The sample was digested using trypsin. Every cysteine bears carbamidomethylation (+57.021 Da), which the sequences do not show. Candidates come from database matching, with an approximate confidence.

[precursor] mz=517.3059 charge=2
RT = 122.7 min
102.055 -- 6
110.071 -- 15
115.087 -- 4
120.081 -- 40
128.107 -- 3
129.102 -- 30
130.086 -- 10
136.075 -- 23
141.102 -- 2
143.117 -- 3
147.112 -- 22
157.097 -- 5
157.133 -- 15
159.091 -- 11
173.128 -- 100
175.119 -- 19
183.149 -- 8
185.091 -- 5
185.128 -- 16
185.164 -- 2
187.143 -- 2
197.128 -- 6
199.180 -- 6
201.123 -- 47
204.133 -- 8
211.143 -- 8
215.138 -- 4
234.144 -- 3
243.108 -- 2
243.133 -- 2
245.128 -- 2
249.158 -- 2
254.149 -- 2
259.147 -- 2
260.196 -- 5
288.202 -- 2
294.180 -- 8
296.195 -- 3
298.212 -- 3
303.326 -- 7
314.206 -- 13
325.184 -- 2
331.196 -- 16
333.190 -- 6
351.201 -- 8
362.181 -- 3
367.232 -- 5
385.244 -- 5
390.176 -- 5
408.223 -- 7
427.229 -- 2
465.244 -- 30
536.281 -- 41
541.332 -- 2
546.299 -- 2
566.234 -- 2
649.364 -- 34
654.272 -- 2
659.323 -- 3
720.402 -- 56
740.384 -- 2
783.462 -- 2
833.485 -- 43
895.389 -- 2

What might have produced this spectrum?
SIIALAGGGFK (98%)

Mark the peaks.
m/z 120.08: imm F
m/z 129.10: y1-H2O
m/z 130.09: y1-NH3
m/z 147.11: y1
m/z 157.13: internal IA-CO
m/z 173.13: a2
m/z 185.13: internal IA
m/z 201.12: b2
m/z 243.11: internal AGGG
m/z 294.18: y2
m/z 296.20: b3-H2O
m/z 298.21: internal IIA
m/z 314.21: b3
m/z 325.18: y7 2+
m/z 333.19: y3-H2O
m/z 351.20: y3
m/z 367.23: b4-H2O
m/z 385.24: b4
m/z 408.22: y4
m/z 465.24: y5
m/z 536.28: y6
m/z 649.36: y7
m/z 720.40: y8
m/z 833.49: y9

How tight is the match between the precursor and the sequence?
The m/z calculates to 517.3057, so the error is +0.5 ppm.

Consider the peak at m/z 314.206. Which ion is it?
m/z 314.206 is labelled b3, which refers to the first 3 residues (SII), charge 1+.

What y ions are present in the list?
y1, y2, y3, y4, y5, y6, y7, y8 and y9.